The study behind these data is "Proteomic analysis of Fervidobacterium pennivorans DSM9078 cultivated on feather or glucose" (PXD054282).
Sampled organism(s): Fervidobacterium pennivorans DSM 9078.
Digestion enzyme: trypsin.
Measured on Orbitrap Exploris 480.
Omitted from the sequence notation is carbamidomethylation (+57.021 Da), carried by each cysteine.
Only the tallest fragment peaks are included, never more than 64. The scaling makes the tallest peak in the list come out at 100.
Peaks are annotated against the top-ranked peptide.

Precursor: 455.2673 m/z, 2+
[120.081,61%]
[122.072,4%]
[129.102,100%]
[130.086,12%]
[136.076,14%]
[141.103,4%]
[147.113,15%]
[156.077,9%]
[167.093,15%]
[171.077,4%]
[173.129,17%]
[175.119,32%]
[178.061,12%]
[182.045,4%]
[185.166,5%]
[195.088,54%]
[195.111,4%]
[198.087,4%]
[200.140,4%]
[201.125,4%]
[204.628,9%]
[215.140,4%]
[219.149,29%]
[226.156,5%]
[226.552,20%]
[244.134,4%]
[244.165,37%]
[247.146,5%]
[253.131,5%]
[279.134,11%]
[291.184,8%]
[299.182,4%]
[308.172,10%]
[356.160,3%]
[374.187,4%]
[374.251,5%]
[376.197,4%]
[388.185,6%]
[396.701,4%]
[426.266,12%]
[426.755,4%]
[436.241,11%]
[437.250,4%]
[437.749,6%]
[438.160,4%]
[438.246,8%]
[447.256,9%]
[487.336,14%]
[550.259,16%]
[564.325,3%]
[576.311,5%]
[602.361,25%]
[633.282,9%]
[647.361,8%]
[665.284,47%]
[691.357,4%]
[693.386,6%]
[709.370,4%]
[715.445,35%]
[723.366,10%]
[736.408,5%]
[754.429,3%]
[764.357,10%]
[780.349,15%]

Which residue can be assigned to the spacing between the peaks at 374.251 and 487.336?
Gap 113.085: leucine or isoleucine (L/I), residue mass 113.084.

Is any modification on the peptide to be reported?
The answer is no.

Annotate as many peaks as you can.
a2 167.09
y1 175.12
b2 195.09
b3 308.17
y3 374.25
y7²⁺ 426.76
y4 487.34
y5 602.36
y6 715.45

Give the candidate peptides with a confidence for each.
GHIDIAKR
Confidence in the match: very high, 99%
Also possible: none